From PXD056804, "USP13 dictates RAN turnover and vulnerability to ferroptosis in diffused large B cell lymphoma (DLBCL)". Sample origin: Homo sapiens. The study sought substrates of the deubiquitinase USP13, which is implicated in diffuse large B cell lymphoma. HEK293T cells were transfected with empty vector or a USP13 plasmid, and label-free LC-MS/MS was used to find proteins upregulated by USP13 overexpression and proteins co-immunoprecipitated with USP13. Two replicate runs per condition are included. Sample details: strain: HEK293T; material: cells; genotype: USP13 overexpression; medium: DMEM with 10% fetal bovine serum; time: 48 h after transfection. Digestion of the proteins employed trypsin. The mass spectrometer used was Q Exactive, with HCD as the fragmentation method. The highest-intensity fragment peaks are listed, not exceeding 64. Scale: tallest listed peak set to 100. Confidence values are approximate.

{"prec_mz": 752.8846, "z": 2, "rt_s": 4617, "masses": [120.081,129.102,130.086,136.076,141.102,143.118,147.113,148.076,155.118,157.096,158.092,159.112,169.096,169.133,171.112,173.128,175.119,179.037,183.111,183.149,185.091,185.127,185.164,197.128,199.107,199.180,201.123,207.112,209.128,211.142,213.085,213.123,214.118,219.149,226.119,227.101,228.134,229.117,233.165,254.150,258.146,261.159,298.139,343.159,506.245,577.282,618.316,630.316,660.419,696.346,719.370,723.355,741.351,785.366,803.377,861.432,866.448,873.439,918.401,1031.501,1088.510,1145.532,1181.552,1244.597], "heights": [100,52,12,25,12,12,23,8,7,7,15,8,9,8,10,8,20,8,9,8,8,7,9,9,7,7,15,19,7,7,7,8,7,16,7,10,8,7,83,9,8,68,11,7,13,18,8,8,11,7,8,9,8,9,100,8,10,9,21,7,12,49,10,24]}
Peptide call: IFVGGLN(+0.98)PEATEEK
Assignment confidence: 99%
Mods: deamidation on N7
Error: +5.9 ppm
Intensity explained: 67%
Cleavages seen: 8 of 13
Order not fixed by the main ion series: I1-F2, G5-L6, P8-E9, T11-E13
Peaks accounted for: y1 = 147.113, y4 = 506.245, y5 = 577.282, y7 = 803.377, y8 = 918.401, y10 = 1088.510, y11 = 1145.532, y12 = 1244.597, b2 = 261.159, y1-H2O = 129.102, y1-NH3 = 130.086, y2-H2O = 258.146, y7-H2O = 785.366, a2 = 233.165, int(GL-CO) = 143.118, int(VG) = 157.096, int(GL) = 171.112, int(N(+0.98)P-CO) = 185.091, int(PE-CO) = 199.107, int(LN(+0.98)-CO) = 201.123, int(N(+0.98)P) = 213.085, int(VGG) = 214.118, int(PE) = 227.101, int(GGL) = 228.134, int(LN(+0.98)) = 229.117, int(PEA) = 298.139, int(GGLN(+0.98)) = 343.159, imm F = 120.081